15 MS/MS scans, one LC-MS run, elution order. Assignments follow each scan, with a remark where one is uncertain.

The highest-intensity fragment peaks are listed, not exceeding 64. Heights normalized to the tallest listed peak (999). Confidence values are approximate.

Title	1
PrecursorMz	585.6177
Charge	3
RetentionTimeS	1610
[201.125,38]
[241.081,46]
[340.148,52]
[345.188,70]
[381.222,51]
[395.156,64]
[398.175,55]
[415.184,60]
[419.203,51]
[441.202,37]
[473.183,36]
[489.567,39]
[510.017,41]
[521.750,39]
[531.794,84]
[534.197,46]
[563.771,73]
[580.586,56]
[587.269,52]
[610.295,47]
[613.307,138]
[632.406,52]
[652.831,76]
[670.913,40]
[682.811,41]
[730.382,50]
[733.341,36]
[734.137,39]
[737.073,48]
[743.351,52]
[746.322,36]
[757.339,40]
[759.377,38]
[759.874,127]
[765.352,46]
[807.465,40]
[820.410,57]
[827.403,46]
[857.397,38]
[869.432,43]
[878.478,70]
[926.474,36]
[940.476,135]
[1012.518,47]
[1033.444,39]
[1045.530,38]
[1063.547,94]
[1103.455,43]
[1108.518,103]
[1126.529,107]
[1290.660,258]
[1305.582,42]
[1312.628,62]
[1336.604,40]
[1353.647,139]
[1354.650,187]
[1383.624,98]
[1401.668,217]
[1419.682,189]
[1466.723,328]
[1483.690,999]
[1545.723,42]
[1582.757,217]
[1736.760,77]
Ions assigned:
  381.222 y3
  869.432 y7
  940.476 y8
  1126.529 y10
  563.771 y10++
  613.307 y11++
  1354.650 y12
  1483.690 y13
  1582.757 y14
  1033.444 b10
  1108.518 y10-H2O
  1419.682 y13-CH4SO
  733.341 y13-H2O++
  473.183 internal-EEVD
Putative IDs:
* ATVEEVDAAM(ox)NARPHK | 98%
Mods: oxidation on M10
Neutral mass: 1753.831 Da

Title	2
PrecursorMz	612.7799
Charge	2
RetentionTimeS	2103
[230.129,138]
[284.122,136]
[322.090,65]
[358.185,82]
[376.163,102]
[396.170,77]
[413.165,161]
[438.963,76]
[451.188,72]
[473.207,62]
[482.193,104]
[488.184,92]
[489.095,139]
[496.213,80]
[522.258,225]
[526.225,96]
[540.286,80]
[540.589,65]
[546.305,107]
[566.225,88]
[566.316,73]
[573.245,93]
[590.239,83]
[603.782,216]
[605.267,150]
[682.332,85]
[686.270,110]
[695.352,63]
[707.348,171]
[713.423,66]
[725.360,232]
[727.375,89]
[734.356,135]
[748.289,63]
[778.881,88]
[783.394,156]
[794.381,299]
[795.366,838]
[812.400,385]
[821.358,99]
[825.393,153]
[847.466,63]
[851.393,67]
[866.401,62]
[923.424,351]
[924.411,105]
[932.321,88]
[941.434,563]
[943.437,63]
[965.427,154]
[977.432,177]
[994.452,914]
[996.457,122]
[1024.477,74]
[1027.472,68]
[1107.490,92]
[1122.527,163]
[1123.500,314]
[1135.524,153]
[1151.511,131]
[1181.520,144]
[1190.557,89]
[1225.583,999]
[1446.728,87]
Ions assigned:
  725.360 y5
  812.400 y6
  923.424 y7
  994.452 y8
  1123.500 y9
  413.165 b4
  686.270 b6
  522.258 y4-NH3
  707.348 y5-H2O
  794.381 y6-H2O
  795.366 y6-NH3
  977.432 y8-NH3
  284.122 b3-H2O
  482.193 b5-H2O
Putative IDs:
* TEAE(-h2o)SWYQTK | 30%
* TE(-h2o)AESWYQTK | 5%
* T(-h2o)EAESWYQTK | 5%
* TEAES(-h2o)WYQTK | 5%
* other | 55%
The fragments leave the site open.
Neutral mass: 1223.545 Da

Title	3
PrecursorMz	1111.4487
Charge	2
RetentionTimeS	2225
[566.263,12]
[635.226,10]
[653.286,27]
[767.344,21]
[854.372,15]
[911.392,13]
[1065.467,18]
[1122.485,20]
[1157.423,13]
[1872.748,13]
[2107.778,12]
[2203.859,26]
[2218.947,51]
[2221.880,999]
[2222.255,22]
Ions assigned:
  566.263 y6
  767.344 y9
  854.372 y10
  911.392 y11
  1065.467 y13
  1122.485 y14
  1157.423 b12
  2221.880 p
Putative IDs:
* NM(ox)GGP(ox)YGGGNYGPGGSGGSGGYGGR | 35%
* other | 65%
Neutral mass: 2220.883 Da

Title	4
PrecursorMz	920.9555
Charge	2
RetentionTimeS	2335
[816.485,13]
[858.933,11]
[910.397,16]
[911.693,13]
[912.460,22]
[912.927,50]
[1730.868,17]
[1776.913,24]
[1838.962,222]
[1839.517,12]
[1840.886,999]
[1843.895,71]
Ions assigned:
  816.485 y7
  910.397 b8
Putative IDs:
* KDVDAAYM(ox)S(fo)KVELEAK | 15%
* K(fo)DVDAAYM(ox)SKVELEAK | 10%
* KDVDAAYM(ox)SK(fo)VELEAK | 10%
* other | 65%
The fragments leave the site open.
Neutral mass: 1839.896 Da

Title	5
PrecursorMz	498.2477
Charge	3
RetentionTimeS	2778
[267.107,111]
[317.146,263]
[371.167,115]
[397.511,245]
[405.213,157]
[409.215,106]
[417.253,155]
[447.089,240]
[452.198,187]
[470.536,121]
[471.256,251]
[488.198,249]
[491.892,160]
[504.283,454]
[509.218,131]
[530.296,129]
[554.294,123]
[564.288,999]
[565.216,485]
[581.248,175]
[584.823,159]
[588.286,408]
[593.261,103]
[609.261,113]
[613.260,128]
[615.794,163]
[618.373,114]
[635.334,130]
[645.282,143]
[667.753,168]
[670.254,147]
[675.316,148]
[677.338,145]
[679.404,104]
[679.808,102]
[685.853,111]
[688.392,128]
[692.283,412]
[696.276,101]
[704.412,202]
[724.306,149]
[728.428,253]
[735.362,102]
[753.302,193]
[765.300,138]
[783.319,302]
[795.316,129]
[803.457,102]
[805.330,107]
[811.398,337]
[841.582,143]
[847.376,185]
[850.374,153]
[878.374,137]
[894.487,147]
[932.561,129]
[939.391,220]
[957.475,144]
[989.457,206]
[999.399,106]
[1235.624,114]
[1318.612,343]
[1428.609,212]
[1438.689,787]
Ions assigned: nothing assigned
Putative IDs: unidentified
Neutral mass: 1491.721 Da

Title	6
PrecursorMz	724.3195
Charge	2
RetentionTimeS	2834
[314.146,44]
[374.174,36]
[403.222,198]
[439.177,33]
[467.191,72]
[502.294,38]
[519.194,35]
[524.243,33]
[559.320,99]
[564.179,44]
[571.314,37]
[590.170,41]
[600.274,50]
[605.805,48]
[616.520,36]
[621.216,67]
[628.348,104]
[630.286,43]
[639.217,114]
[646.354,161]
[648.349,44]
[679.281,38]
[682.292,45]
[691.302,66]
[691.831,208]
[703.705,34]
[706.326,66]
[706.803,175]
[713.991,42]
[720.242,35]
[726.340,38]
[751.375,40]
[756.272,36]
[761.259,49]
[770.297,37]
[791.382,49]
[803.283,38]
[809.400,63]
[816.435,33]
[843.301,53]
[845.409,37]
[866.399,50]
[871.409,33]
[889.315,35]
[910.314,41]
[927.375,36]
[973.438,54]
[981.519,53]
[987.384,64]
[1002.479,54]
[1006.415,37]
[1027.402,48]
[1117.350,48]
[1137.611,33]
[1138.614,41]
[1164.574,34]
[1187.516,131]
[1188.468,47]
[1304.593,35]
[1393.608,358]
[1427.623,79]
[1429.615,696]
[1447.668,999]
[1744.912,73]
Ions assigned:
  403.222 y3
  502.294 y4
  559.320 y5
  646.354 y6
  809.400 y7
  639.217 b6
  889.315 b8
  628.348 y6-H2O
  564.179 b5-H2O
  621.216 b6-H2O
  1027.402 b10-H2O
Putative IDs:
* ELAEDGYSGVEVR with an aluminium ion in place of three protons (+23.958 Da); the site is not settled | 40%
* other | 60%
Neutral mass: 1446.624 Da

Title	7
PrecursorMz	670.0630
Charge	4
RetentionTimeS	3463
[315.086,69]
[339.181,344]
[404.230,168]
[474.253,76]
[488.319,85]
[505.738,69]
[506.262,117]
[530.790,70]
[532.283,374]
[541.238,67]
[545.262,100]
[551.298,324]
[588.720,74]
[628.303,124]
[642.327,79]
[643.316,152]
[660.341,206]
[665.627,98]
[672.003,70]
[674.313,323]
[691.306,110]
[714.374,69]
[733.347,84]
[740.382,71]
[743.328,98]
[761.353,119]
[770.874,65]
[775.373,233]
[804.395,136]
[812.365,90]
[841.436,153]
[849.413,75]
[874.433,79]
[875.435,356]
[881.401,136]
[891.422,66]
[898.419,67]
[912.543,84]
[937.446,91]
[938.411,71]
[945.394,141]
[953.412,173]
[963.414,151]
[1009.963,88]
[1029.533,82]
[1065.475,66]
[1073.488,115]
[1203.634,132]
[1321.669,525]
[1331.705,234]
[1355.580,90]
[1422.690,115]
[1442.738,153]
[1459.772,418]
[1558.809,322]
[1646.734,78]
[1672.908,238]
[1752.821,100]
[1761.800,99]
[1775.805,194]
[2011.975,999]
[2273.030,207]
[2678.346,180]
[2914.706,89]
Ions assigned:
  404.230 y4
  532.283 y5
  660.341 y6
  545.262 b5
  674.313 b6
  761.353 b7
  963.414 b8
  1355.580 b11
  1646.734 b13
  1775.805 b14
  1073.488 b17++
  642.327 y6-H2O
  643.316 y6-NH3
  849.413 y14-NH3++
  743.328 b7-H2O
  945.394 b8-H2O
  733.347 b12-H2O++
Putative IDs:
* SRTEAESW(ox)YQTKYEELQQTAGR | 40%
* other | 60%
Neutral mass: 2676.223 Da

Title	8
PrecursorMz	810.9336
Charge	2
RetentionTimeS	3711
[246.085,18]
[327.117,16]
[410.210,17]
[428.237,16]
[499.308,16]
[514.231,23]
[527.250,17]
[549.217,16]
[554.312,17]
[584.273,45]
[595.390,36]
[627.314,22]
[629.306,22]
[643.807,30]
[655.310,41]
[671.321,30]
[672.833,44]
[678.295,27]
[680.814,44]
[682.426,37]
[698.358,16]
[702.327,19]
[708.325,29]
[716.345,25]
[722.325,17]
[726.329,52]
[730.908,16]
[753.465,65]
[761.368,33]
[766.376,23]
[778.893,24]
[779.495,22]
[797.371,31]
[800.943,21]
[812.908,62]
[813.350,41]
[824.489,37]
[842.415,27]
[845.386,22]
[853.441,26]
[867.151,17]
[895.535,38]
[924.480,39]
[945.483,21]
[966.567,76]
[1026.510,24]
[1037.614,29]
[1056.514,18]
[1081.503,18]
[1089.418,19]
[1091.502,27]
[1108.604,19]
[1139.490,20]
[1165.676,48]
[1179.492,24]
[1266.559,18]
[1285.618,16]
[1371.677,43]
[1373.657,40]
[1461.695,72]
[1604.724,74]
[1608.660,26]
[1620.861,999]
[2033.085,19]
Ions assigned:
  595.390 y5
  682.426 y6
  753.465 y7
  824.489 y8
  895.535 y9
  966.567 y10
  1037.614 y11
  1165.676 y13
  584.273 b7
  655.310 b8
  726.329 b9
  797.371 b10
  708.325 b9-H2O
  627.314 a8
  1620.861 p
Putative IDs:
* PAASEGAAAAAASPPLLR | 90%
Mods: none
Protein: Synaptic vesicle membrane protein VAT-1 homolog (VAT1, Q99536)
Protein's organism: Homo sapiens
Neutral mass: 1619.853 Da

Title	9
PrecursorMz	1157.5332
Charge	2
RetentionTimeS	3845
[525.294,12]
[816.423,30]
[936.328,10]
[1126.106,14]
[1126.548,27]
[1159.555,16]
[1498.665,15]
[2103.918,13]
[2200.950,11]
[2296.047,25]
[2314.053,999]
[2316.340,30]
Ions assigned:
  1498.665 y13
  2103.918 y19
  2200.950 y20
  525.294 b6
  816.423 b8
  2314.053 p
Putative IDs:
* IPSAVGYQPTLATDM(ox)GTM(diox)QER | 30%
* IPSAVGYQP(ox)TLATDMGTM(diox)QER | 5%
* other | 65%
The fragments leave the site open.
Neutral mass: 2313.052 Da

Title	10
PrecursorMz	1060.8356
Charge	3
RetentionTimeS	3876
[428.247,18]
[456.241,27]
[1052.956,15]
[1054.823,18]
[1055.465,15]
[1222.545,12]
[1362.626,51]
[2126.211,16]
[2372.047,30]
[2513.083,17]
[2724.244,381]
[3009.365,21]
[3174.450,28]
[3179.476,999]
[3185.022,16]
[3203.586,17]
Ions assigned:
  2372.047 y20
  2724.244 y24
  1362.626 y24++
  3009.365 y27
  456.241 b5
  428.247 a5
  1054.823 p-NH3+++
  3179.476 p
Putative IDs:
* VADGLPLAASM(ox)QEDEQSGRDLQQYQSQAK isolated at M+1 | 60%
* other | 40%
Neutral mass: 3179.485 Da (M+1 peak)

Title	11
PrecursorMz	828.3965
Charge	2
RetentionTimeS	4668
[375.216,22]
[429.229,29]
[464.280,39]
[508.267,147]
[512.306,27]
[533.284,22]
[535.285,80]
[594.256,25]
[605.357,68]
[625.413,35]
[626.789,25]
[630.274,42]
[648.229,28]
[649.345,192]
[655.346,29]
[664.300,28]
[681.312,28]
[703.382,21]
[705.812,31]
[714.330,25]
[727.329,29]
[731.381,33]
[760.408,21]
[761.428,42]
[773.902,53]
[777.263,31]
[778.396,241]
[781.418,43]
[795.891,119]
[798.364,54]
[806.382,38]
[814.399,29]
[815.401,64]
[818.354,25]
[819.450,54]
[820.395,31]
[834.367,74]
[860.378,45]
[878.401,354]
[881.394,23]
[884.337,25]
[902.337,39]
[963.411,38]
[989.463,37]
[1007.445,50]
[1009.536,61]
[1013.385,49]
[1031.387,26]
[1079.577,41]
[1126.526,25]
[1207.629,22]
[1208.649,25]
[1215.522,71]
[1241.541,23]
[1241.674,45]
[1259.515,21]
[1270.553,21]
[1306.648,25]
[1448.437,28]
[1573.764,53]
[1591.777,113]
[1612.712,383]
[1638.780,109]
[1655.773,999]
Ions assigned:
  878.401 y8
  1007.445 y9
  1259.515 y11
  649.345 b6
  778.396 b7
  727.329 y13-H2O++
Putative IDs:
* AILVDLEP(ox)GTMDSVR plus an aluminium ion in place of three protons (+23.958 Da), site not determined | 15%
* AILVDLEPGTM(ox)DSVR with an aluminium ion in place of three protons (+23.958 Da); the site is not settled | 10%
* other | 75%
The fragments leave the site open.
Neutral mass: 1654.778 Da

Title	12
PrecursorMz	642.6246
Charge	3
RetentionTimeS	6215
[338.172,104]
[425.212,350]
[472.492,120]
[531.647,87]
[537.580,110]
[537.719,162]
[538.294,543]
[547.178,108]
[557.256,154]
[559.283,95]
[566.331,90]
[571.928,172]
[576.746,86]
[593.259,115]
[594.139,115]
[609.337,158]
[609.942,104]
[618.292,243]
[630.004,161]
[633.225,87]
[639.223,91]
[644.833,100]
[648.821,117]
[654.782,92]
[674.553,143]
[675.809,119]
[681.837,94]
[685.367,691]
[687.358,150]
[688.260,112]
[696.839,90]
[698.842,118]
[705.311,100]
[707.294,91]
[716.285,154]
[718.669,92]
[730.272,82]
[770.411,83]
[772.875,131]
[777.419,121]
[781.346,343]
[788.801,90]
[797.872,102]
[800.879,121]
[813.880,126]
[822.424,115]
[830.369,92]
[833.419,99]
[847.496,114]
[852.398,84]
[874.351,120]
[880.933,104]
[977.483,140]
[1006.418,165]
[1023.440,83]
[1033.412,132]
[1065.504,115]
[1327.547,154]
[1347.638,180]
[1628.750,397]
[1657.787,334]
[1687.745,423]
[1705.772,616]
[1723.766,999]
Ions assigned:
  425.212 y3
  538.294 y4
  685.367 y5
  813.880 y14++
  1723.766 y15
  707.294 y12-NH3++
  1705.772 y15-H2O
Putative IDs:
* TTPPVLDSDGSFFLYSR and an aluminium ion in place of three protons (+23.958 Da), position not fixed by the fragments | 40%
* other | 60%
Neutral mass: 1924.852 Da

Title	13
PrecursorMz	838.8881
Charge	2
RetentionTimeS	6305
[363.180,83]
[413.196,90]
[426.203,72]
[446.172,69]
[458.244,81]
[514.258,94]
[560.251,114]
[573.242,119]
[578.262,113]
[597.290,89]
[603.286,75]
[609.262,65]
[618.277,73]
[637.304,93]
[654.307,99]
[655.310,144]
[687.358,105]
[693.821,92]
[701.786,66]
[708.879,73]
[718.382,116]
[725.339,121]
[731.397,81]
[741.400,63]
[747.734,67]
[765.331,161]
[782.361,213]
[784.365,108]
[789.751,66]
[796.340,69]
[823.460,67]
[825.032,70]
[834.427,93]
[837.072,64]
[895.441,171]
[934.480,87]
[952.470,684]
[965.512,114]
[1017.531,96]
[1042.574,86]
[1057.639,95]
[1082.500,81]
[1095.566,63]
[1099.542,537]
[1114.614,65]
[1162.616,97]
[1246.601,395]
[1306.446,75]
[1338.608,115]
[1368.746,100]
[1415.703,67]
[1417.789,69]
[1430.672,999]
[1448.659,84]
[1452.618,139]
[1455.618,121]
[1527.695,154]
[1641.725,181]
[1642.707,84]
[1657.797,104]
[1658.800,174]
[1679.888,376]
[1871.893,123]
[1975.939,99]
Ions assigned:
  654.307 y5
  952.470 y8
  1099.542 y9
  1246.601 y10
  1448.659 y11
  578.262 b4
  725.339 b5
  782.361 b6
  895.441 b7
  765.331 y6-NH3
  934.480 y8-H2O
  1082.500 y9-NH3
  1430.672 y11-H2O
  560.251 b4-H2O
Putative IDs:
* EVW(ox)FFGLQYQDTK | 85%
* other | 15%
Mods: oxidation on W3
Protein: Moesin (MSN, P26038)
Protein's organism: Homo sapiens
Neutral mass: 1675.762 Da

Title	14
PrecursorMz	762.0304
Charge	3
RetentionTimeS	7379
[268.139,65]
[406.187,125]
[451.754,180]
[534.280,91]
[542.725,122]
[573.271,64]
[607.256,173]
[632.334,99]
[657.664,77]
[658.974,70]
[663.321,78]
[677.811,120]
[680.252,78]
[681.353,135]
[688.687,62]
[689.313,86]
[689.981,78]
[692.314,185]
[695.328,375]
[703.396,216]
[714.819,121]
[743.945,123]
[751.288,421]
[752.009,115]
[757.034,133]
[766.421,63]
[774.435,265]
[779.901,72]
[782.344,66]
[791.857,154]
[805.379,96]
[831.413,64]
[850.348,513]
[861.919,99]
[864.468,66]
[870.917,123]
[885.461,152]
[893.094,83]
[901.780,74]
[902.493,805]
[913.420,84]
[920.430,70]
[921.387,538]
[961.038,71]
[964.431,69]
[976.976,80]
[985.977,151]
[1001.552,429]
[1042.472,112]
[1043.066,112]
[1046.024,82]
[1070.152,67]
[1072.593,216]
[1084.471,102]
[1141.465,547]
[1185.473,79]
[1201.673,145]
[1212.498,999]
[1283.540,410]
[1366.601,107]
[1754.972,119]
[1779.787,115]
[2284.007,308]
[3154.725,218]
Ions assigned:
  406.187 y4
  703.396 y7
  774.435 y8
  902.493 y9
  451.754 y9++
  1001.552 y10
  1072.593 y11
  695.328 y21+++
  680.252 b6
  751.288 b7
  850.348 b8
  921.387 b9
  1084.471 b10
  1141.465 b11
  1212.498 b12
  1283.540 b13
  885.461 y9-NH3
  870.917 y18-NH3++
  976.976 y20-NH3++
Putative IDs:
* SINPDEAVAYGAAVQAAILSGDK plus an aluminium ion in place of three protons (+23.958 Da), site not determined | 90%
Protein: Heat shock cognate 71 kDa protein (HSPA8, P11142)
Protein's organism: Homo sapiens
Neutral mass: 2283.069 Da

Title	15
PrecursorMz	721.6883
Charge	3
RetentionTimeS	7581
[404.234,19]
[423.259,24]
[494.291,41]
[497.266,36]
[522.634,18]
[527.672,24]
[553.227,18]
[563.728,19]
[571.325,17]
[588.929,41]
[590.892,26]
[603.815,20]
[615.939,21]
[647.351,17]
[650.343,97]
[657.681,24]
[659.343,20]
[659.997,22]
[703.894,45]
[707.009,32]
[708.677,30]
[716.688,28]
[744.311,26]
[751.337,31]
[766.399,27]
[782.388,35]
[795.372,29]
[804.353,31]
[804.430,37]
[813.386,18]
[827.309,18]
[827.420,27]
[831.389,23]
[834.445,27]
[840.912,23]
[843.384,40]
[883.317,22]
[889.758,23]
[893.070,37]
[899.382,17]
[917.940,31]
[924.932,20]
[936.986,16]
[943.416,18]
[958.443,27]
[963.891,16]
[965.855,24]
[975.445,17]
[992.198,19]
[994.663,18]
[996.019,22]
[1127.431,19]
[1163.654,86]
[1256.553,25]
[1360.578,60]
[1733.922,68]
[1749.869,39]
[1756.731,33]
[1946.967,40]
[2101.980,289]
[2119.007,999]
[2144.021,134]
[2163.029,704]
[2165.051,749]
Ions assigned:
  423.259 y3
  494.291 y4
  1163.654 y10
  1946.967 y16
  943.416 b16-H2O++
Putative IDs:
* TDLEM(ox)QIEGLKEELAYLK plus an aluminium ion in place of three protons (+23.958 Da), site not determined | 40%
* other | 60%
Neutral mass: 2162.043 Da

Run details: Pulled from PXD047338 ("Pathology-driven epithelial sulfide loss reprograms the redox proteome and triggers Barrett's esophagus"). Species of origin: Homo sapiens. The sample: material: esophageal biopsy. The sample was digested using trypsin. The experiment used timsTOF Pro 2 as its mass spectrometer.